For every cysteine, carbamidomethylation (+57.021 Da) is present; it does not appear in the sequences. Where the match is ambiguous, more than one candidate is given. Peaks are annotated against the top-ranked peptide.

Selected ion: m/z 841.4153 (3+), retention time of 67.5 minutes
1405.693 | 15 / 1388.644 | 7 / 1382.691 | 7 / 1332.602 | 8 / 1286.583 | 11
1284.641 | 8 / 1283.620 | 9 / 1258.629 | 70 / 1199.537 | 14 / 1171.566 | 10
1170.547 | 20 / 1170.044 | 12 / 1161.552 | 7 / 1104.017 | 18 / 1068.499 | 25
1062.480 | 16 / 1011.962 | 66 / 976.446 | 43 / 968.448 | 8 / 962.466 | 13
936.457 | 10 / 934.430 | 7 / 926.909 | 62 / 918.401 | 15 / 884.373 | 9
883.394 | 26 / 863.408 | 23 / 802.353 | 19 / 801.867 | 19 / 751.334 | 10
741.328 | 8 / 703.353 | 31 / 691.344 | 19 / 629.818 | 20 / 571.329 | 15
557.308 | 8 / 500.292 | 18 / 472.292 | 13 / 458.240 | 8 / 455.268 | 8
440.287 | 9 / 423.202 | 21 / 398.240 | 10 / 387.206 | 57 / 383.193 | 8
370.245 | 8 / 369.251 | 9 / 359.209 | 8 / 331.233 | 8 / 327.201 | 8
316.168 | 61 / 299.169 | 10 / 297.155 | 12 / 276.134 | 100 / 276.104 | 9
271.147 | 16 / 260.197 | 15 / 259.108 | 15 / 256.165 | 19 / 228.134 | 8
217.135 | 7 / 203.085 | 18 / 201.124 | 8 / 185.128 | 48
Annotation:
260.197 → y_2 +LK
331.233 → y_3 +A
691.344 → y_6 +ACE
934.430 → y_8 +QD
1062.480 → y_9 +Q
1199.537 → y_10 +H
1286.583 → y_11 +S
751.334 → y_13++ +NT
801.867 → y_14++ +T
883.394 → y_15++ +Y
926.909 → y_16++ +S
976.446 → y_17++ +V
1011.962 → y_18++ +A
1068.499 → y_19++ +L
1104.017 → y_20++ +A
185.128 → b_2 +AL
316.168 → b_3 +M
387.206 → b_4 +A
500.292 → b_5 +L
571.329 → b_6 +A
918.401 → y_16-NH3++
359.209 → a_4
472.292 → a_5
203.085 → internal-MA
256.165 → internal-ALA
Hits:
#1 ALMALAVSYTNTSHQQDACEALK | 99%
Elemental formula: C106H172N30O37S2
Calculated mass: 2521.1941 Da
Mass error: +11.9 ppm
Cleavages seen: 16 of 22
Protein match: PEX5-related protein (Pex5l, Q8C437)
Residues: 337-359
Species: Mus musculus
Order taken from the database: A1-L2, N11-T12, Q16-D17, A18-E20, L22-K23

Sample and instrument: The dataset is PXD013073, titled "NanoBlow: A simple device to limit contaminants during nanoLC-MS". Sample species: Mus musculus. Recorded for this sample: material: brain tryptic digest; dose: 100 ng peptide injected. Digestion protease: trypsin. Instrument: Q Exactive (fragmentation by HCD).